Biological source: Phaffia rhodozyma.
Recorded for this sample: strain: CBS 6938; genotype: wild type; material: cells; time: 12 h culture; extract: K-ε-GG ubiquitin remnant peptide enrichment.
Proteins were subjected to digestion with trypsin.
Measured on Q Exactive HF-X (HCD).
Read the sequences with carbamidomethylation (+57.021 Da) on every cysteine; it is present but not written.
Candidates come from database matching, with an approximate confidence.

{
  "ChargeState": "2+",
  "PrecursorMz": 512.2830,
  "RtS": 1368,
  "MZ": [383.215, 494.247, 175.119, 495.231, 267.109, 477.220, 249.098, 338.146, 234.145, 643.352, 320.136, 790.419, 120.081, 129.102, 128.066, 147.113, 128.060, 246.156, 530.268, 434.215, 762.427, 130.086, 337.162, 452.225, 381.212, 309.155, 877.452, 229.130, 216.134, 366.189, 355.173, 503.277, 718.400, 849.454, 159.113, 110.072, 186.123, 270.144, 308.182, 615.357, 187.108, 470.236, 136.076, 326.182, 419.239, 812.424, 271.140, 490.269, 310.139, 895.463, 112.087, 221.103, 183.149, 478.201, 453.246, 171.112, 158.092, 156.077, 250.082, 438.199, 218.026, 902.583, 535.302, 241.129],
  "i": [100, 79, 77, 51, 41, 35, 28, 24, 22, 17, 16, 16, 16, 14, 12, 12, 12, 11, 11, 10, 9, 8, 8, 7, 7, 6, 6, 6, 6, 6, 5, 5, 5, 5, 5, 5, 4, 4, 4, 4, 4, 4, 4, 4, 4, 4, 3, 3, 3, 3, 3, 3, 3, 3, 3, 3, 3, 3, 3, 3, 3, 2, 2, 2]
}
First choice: TRGNTLFSK
Confidence: firm, 99%
PTMs: none
Theoretical neutral mass: 1022.5509 Da
Bond coverage: 4 of 8
From protein: Translocase of outer mitochondrial membrane complex, subunit TOM70/TOM72 (A0A0F7SFU9)
Protein positions: 168-176
Marked peaks: imm. R-NH3 (112.087), imm. F (120.081), y1-H2O (129.102), y1-NH3 (130.086), y1 (147.113), y2-H2O (216.134), y2 (234.145), b2-NH3 (241.129), y3 (381.212), y8-NH3 2+ (453.246), precursor-H2O 2+ (503.277), b5 (530.268), a6 (615.357), b6 (643.352), a7 (762.427), b7 (790.419), a8 (849.454), b8 (877.452)